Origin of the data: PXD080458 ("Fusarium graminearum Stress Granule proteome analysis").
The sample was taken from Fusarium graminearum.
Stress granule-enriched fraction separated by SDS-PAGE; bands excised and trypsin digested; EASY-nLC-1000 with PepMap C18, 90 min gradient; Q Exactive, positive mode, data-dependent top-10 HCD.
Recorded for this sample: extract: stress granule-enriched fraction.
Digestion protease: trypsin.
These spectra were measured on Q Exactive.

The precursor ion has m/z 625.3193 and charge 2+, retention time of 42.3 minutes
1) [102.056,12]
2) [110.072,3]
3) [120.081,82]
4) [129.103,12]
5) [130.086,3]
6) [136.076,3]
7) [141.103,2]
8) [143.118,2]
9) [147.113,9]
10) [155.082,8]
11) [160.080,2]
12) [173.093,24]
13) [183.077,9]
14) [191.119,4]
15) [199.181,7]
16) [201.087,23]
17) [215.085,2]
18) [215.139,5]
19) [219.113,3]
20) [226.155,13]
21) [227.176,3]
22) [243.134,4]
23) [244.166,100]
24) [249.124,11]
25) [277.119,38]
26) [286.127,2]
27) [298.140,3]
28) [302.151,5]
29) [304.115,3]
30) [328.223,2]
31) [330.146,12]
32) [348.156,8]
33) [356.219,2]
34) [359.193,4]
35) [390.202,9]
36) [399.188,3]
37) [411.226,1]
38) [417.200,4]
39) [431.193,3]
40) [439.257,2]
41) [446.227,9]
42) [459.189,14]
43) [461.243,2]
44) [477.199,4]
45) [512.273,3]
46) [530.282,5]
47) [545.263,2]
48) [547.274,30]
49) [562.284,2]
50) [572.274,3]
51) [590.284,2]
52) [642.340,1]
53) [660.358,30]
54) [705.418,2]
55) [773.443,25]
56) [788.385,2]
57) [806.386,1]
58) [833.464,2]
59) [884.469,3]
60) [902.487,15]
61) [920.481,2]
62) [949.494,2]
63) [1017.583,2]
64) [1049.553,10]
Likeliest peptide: EAFELITSDPK
Confidence in the match: high
PTMs: none
Formula: C56H88N12O20
Precursor mass error: +0.2 ppm
Share of listed intensity explained: 90%
Backbone bonds with an ion: 9 of 10
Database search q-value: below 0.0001
From protein: Succinate--CoA ligase [ADP-forming] subunit beta, mitochondrial (FUG_LOCUS562353, A0A2H3HG16)
Protein positions: 341-351
Protein's organism: Gibberella zeae
What each peak is:
244.166 → y2
120.081 → immonium F
277.119 → internal-FE
660.358 → y6
547.274 → y5
773.443 → y7
173.093 → a2
201.087 → b2
902.487 → y8
459.189 → b4-H2O
226.155 → y2-H2O
129.103 → y1-H2O
330.146 → b3-H2O
102.056 → a1
249.124 → internal-FE-CO
1049.553 → y9
147.113 → y1
183.077 → b2-H2O
390.202 → internal-FEL
446.227 → y4
348.156 → b3
199.181 → internal-LI-CO
215.139 → internal-IT
191.119 → internal-AF-CO
359.193 → y3
477.199 → b4
417.200 → internal-ITSD
243.134 → internal-EL
227.176 → internal-LI
884.469 → y8-H2O
130.086 → y1-NH3
219.113 → internal-AF
572.274 → b5-H2O
304.115 → internal-TSD
461.243 → internal-AFEL
562.284 → a5
590.284 → b5
356.219 → internal-ELI
328.223 → internal-LIT